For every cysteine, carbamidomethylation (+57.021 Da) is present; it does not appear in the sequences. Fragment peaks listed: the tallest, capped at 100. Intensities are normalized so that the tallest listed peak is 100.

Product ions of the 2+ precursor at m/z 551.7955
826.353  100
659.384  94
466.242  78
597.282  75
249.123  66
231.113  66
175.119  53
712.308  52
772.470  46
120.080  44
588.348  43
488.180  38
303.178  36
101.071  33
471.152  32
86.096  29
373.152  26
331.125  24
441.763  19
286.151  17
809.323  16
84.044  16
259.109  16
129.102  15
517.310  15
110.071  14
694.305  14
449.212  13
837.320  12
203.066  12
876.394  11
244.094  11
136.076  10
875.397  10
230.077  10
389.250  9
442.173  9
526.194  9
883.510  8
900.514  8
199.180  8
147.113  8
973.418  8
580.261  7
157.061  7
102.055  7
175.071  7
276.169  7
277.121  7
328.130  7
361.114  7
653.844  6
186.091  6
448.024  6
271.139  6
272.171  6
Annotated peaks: 84.04: imm. Q-NH3, 86.10: imm. L/I, 101.07: imm. Q, 175.07: a(2), 175.12: y(1), 203.07: b(2), 271.14: int. AAQ, 276.17: y(2), 331.13: b(3), 389.25: y(3), 441.76: y(8)-H2O(2+), 517.31: y(4), 588.35: y(5), 659.38: y(6), 772.47: y(7), 883.51: y(8)-NH3
Best match: SDQLAAQITR
Match confidence: high
Elemental formula: C45H79N15O17
Theoretical neutral mass: 1101.5778 Da
Precursor mass error: -1.3 ppm
Intensity explained: 32%
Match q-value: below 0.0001
Another precursor seems to contribute: EFNDMYQR, charge 2, m/z 551.74; its peaks: 277.12: b(2), 303.18: y(2), 466.24: y(3), 597.28: y(4), 712.31: y(5), 826.35: y(6), 973.42: y(7)

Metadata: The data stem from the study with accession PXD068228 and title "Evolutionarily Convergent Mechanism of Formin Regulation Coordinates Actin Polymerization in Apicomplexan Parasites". Species sampled: Toxoplasma gondii ME49. Experimental condition: strain: ME49; extract: in-gel tryptic digest. The protein sample was treated with trypsin for digestion. Measured on Orbitrap Eclipse.